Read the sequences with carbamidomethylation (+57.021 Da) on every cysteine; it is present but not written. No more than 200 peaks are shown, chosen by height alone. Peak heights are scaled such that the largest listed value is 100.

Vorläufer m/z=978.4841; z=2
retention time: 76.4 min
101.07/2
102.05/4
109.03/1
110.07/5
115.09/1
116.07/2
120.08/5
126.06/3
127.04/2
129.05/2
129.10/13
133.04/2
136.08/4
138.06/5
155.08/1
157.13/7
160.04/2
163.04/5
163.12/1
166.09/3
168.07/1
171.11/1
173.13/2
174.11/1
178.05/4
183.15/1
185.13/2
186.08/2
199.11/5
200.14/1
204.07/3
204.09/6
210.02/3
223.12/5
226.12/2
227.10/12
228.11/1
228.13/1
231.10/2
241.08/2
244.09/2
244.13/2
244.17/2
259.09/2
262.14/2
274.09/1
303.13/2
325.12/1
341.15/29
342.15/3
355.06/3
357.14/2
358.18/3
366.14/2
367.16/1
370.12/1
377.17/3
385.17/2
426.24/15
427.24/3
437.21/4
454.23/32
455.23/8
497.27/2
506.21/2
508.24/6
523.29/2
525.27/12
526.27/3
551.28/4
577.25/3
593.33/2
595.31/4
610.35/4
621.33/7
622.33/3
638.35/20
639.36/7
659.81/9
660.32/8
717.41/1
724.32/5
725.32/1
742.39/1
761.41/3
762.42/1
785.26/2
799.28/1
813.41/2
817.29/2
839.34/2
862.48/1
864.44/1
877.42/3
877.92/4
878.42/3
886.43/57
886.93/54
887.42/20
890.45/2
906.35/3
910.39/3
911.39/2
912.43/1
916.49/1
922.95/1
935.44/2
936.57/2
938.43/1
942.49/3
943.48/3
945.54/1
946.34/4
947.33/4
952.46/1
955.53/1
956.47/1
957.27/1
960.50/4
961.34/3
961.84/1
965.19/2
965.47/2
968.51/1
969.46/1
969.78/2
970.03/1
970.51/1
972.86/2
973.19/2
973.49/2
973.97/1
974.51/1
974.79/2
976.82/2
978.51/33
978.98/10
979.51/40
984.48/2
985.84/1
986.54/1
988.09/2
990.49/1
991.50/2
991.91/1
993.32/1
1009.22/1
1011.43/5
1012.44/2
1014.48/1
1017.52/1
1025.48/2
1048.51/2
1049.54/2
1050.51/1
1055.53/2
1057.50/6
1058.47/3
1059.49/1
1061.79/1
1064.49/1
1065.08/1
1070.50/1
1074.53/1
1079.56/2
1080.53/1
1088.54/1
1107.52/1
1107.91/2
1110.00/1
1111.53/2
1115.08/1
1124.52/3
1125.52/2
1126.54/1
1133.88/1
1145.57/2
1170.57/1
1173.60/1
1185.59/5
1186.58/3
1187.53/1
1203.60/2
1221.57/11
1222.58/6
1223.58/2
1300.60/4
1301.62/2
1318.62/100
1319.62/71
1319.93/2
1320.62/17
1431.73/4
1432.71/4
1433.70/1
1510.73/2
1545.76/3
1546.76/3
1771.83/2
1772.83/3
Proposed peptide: AIPENLPPLTADFAEDKD 0.99
Precursor error: +0.6 ppm
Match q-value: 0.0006
Organism: Bos taurus
Measured neutral mass: 1954.954 Da
Annotated peaks:
- y12, 1318.62
- y12+i, 1319.62
- y16^2, 886.43
- y16^2+i, 886.93
- int IPEN, 454.23
- int PEN, 341.15
- y16^2+2i, 887.42
- b6, 638.35
- y12+2i, 1320.62
- b5, 525.27
- int PE, 227.10
- y11, 1221.57
- y12^2, 659.81
- int IPEN+i, 455.23
- y12^2+i, 660.32
- b6-NH3, 621.33
- b6+i, 639.36
- a2, 157.13
- y11+i, 1222.58
- b5-NH3, 508.24
- immonium F, 120.08
- int PE-CO, 199.11
- y9, 1011.43
- y6, 724.32
- a6, 610.35
- y16-NH3^2, 877.92
- int PPLTAD, 595.31
- y12-H2O, 1300.60
- int PENLP, 551.28
- immonium E, 102.05
- y16-NH3^2+i, 878.42
- int PEN+i, 342.15
- y16-H2O^2, 877.42
- y14, 1545.76
- y3, 377.17
- y5, 577.25
- y8, 910.39
- b5+i, 526.27
- y14+i, 1546.76
- y16+i, 1772.83
- y10, 1124.52
- b6-NH3+i, 622.33
- y2, 262.14
- y2-H2O, 244.13
- y4, 506.21
- y16, 1771.83
- y9+i, 1012.44
- a5, 497.27
- y7, 839.34
- y11+2i, 1223.58
- b2, 185.13
- y8+i, 911.39
- int EN, 244.09
- y10+i, 1125.52
- b9, 945.54
- int PE+i, 228.11
- y6+i, 725.32

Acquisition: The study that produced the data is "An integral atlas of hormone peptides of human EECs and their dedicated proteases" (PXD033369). The sample material stems from Homo sapiens. Sample details: genotype: CPE knockout. There was no protease digestion in this experiment. Acquired on Orbitrap Exploris 480.